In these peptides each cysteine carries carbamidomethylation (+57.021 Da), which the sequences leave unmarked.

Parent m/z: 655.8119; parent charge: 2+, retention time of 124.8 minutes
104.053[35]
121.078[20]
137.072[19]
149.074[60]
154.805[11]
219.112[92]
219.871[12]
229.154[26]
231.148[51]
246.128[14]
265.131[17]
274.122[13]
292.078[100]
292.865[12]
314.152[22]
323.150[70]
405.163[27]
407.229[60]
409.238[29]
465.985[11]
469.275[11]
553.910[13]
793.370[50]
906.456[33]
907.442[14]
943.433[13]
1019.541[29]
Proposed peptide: MCILGEEAPYK (90%)
Modifications: only the fixed ones; Elemental formula: C57H91N13O18S2; Precursor mass error: +3.5 ppm; Bond coverage: 4 of 10; Measured neutral mass: 1309.609 Da
Assignments:
M immonium: 104.053
b2: 292.078
b3: 405.163
y3: 407.229
y7: 793.370
y8: 906.456
y9: 1019.541

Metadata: Origin (species): Physcomitrium patens. 15N metabolic labelling of protonema, mill homogenisation, SDS extraction, FASP tryptic digestion; nanoLC C18 50 cm gradient on Q Exactive Plus, positive mode, top-12 HCD data-dependent acquisition. enzyme=trypsin. Fragmentation was carried out by HCD.